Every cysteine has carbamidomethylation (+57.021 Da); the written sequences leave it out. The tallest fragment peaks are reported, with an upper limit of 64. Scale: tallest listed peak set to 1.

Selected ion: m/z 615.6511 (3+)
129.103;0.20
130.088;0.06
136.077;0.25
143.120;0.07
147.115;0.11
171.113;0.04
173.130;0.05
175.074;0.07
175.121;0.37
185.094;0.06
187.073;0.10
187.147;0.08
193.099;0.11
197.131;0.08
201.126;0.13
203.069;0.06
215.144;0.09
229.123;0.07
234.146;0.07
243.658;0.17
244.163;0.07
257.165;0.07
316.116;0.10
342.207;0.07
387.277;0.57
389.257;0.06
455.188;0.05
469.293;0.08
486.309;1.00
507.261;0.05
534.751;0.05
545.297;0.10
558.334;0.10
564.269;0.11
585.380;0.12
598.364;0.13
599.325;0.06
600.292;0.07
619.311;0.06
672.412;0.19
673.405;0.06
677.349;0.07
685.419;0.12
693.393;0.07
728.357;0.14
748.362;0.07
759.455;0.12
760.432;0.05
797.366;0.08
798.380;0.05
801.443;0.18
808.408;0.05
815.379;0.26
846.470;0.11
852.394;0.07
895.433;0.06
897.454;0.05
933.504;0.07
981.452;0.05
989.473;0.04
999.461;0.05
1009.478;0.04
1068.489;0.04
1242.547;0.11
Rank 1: DSFLHQSPSSSSVPTLR (almost certain, 99%)
Modified residues: none; Calculated mass: 1843.9064 Da; Precursor mass error: +13.6 ppm; Bonds covered: 9 of 16; Taxon: Homo sapiens; Residues the ladder does not order: D1-S2, F3-S7, T15-L16
Identified fragments:
- a2, 175.074
- y1, 175.121
- b2, 203.069
- y4^2, 243.658
- y3, 389.257
- y4, 486.309
- b10-H2O^2, 534.751
- y5, 585.380
- y6, 672.412
- b7-H2O, 797.366
- b7, 815.379
- y8, 846.470
- y9, 933.504
- b9-H2O, 981.452
- b9, 999.461
- b10-H2O, 1068.489
- b12-H2O, 1242.547

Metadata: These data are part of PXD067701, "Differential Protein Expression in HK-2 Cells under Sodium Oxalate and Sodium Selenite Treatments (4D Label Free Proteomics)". Species: Homo sapiens. Sample conditions: strain: HK-2; material: cells. Digestion was done with trypsin. Data were collected with HCD fragmentation on Q Exactive.